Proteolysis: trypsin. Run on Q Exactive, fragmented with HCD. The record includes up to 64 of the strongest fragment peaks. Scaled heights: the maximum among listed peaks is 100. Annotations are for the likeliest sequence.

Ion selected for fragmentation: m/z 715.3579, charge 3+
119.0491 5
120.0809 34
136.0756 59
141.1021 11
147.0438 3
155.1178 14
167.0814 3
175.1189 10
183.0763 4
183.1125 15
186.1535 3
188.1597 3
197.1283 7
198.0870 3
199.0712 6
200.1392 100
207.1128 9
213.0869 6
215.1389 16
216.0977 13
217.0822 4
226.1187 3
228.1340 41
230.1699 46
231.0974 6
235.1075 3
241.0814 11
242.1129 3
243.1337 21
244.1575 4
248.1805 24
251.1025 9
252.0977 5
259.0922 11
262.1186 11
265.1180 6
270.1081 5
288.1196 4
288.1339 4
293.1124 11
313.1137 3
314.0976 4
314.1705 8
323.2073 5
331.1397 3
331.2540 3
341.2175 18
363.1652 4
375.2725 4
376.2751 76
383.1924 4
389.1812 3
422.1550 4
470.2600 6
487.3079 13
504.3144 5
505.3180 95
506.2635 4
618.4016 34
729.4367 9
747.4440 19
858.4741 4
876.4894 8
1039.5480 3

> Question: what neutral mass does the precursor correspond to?
2143.052 Da. Working: subtract the proton mass 1.00728 from the m/z, then multiply by 3.

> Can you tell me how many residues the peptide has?
The peptide has 16 residues.

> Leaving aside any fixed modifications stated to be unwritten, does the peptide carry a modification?
Yes. The peptide carries the following: a TMT 6/10/11-plex tag on K16.

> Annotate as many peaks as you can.
immonium F: 120.0809
immonium Y: 136.0756
NT-H2O internal: 198.0870
TD-H2O internal: 199.0712
a2: 200.1392
SF-CO internal: 207.1128
LE-CO internal: 215.1389
NT internal: 216.0977
TD internal: 217.0822
b2: 228.1340
cleaved tag: 230.1699
EE-CO internal: 231.0974
SF internal: 235.1075
EE-H2O internal: 241.0814
LE internal: 243.1337
y2-H2O 2+: 244.1575
EE internal: 259.0922
FN internal: 262.1186
YE-CO internal: 265.1180
EAS-H2O internal: 270.1081
EAS internal: 288.1196
YE internal: 293.1124
LEA internal: 314.1705
b3-H2O: 323.2073
b3: 341.2175
FNT internal: 363.1652
y1: 376.2751
YEE internal: 422.1550
b4: 470.2600
y2-H2O: 487.3079
y2: 505.3180
y3: 618.4016
y4-H2O: 729.4367
y4: 747.4440
y5-H2O: 858.4741
y5: 876.4894
y6: 1039.5480

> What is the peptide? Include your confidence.
NILEASFNTDYEEIEK[TMT6plex] (prob. 99%)

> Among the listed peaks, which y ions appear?
y1, y2, y3, y4, y5 and y6.

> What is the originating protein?
Vicilin (P13918, Pisum sativum), residues 180 to 195; number of other genes with the same peptide: 9.